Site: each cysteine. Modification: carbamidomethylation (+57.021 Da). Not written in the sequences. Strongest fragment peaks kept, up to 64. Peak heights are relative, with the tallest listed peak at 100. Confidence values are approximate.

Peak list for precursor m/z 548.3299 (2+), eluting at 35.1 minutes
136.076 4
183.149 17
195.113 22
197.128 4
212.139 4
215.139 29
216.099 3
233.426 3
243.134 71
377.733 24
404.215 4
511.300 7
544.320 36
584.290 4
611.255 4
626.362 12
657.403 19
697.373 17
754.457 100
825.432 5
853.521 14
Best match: IEVPISGRPK [fairly confident]
Modifications: none; Calculated monoisotopic mass: 1094.6448 Da; Intensity explained: 75%; Cleavages seen: 4 of 9; Order not fixed by the main ion series: I1-E2, S6-K10
Fragment assignments: y5 544.320, y6 657.403, y7 754.457, y7²⁺ 377.733, y8 853.521, b2 243.134, a2 215.139, internal VP 197.128, internal PISGR 511.300

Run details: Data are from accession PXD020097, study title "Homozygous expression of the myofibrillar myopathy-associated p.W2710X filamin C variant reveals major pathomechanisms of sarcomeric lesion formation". Material from Mus musculus was analysed. The sample: material: soleus muscle fiber sarcoplasm, laser-microdissected; extract: tryptic digest. Protein cleavage by trypsin. These spectra were measured on Q Exactive.